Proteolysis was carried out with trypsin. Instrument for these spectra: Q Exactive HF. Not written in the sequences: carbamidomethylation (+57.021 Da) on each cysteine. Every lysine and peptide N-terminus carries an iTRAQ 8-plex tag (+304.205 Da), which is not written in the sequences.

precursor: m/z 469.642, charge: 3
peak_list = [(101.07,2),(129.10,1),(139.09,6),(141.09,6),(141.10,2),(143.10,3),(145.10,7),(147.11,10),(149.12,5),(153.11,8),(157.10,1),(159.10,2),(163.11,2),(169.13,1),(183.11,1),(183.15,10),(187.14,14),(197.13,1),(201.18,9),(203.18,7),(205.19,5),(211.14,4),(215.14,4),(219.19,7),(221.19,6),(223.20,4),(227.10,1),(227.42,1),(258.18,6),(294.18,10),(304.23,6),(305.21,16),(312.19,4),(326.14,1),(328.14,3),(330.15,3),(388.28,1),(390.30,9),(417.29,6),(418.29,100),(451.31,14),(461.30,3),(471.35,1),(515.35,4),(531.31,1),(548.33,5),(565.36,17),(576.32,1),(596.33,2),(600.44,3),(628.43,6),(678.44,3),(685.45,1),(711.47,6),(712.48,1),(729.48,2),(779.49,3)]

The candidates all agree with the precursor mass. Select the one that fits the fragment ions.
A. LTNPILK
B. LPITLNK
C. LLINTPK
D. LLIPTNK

Answer: B
b and y ions matched to peaks: 2 for A, 8 for B, 2 for C and 3 for D.

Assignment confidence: high
Could also be: IPLTINK (very low)
Ions assigned (top candidate): internal-PI-CO at 183.15, internal-PI at 211.14, tag ion at 305.21, internal-PIT at 312.19, a1 at 390.30, b1 at 418.29, y1 at 451.31, b2 at 515.35, y2-NH3 at 548.33, y2 at 565.36, a3 at 600.44, b3 at 628.43, y3 at 678.44, b4-H2O at 711.47, b4 at 729.48, y4 at 779.49